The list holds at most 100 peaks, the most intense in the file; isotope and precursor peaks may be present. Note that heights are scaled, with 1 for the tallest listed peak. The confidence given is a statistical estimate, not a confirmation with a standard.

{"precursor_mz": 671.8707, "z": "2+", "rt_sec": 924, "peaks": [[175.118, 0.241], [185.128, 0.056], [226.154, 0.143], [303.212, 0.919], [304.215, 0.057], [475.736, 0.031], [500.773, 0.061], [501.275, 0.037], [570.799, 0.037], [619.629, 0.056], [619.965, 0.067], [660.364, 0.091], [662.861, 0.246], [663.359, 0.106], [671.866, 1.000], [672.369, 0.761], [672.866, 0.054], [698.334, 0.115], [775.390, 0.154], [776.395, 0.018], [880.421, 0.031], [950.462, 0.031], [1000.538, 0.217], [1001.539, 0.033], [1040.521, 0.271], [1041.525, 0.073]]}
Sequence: IAGTPKDEIDKR, 99%
Modified residues: none
Theoretical neutral mass: 1341.7252 Da
Precursor mass error: +1.2 ppm
Intensity explained: 96%
Bonds covered: 6 of 11
Measured neutral mass: 1341.727 Da
Peak annotations:
- 175.118: y1
- 185.128: b2
- 226.154: internal PK
- 303.212: y2
- 304.215: y2 isotope
- 500.773: y8++
- 501.275: y8++ isotope
- 570.799: y10-H2O++
- 660.364: y5
- 662.861: precursor-H2O++
- 663.359: precursor-H2O++ isotope
- 671.866: precursor++
- 672.369: precursor++ isotope
- 672.866: precursor++ 2nd isotope
- 698.334: internal PKDEID
- 775.390: y6
- 776.395: y6 isotope
- 1000.538: y8
- 1001.539: y8 isotope
- 1040.521: b10
- 1041.525: b10 isotope

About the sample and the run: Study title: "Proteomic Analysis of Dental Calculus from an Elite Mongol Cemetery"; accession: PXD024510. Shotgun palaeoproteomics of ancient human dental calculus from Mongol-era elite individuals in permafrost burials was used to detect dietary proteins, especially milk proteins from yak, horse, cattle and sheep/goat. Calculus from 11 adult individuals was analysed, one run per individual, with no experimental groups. Digestion was done with trypsin.